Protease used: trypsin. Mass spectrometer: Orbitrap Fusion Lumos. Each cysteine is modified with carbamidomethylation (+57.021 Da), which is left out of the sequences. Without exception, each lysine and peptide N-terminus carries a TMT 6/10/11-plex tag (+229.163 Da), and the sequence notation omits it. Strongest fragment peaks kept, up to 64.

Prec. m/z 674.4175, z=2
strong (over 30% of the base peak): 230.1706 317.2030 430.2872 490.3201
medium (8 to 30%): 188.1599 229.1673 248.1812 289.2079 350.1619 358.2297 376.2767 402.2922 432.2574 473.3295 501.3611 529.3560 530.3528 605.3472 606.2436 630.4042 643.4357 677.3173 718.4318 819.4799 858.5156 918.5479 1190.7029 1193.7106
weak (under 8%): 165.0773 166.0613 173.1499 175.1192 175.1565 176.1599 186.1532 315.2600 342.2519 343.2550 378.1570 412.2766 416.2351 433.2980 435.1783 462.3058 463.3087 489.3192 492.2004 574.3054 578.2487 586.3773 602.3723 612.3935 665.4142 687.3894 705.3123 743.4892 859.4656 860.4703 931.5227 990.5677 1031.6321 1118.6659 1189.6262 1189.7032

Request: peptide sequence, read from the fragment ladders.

The 2+ precursor ion, m/z 674.4175, has neutral mass 1346.820 Da.

Reading from the C-terminal end, the y series starts at water plus a proton (19.018):
y1 376.2767: +357.2589 = K(+229.16)
y2 433.2980: +57.0213 = G
y3 490.3201: +57.0221 = G
y4 605.3472: +115.0271 = D
y5 718.4318: +113.0846 = L/I
y6 819.4799: +101.0481 = T
y7 918.5479: +99.0680 = V
y8 1031.6321: +113.0842 = L/I
What is left from the last y ion to MH+: 316.20 = S with the terminal +229.16

b series, read from the N-terminus, beginning at a proton (1.007):
b1 317.2030: +316.1957 = S with the terminal +229.16
b2 430.2872: +113.0842 = L/I
b3 529.3560: +99.0688 = V
b4 630.4042: +101.0482 = T
b5 743.4892: +113.0850 = L/I
b6 858.5156: +115.0264 = D
From the last b ion to the whole peptide (MH+ - H2O): 471.30 = a gap that could be K(+229.16) + N

We match the spectrum to SLVTLDGGK, calculated mass 1346.818 Da. Telling L from I takes more than these masses.

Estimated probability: 0.99
Assigned peaks: {"230.1706": "cleaved tag", "490.3201": "y3+", "430.2872": "b2+", "317.2030": "b1+", "529.3560": "b3+", "376.2767": "y1+", "819.4799": "y6+", "858.5156": "b6+", "605.3472": "y4+", "630.4042": "b4+", "402.2922": "a2+", "718.4318": "y5+", "918.5479": "y7+", "289.2079": "a1+", "501.3611": "a3+", "433.2980": "y2+", "1031.6321": "y8+", "612.3935": "b4-H2O+", "412.2766": "b2-H2O+", "743.4892": "b5+", "665.4142": "parent-H2O++"}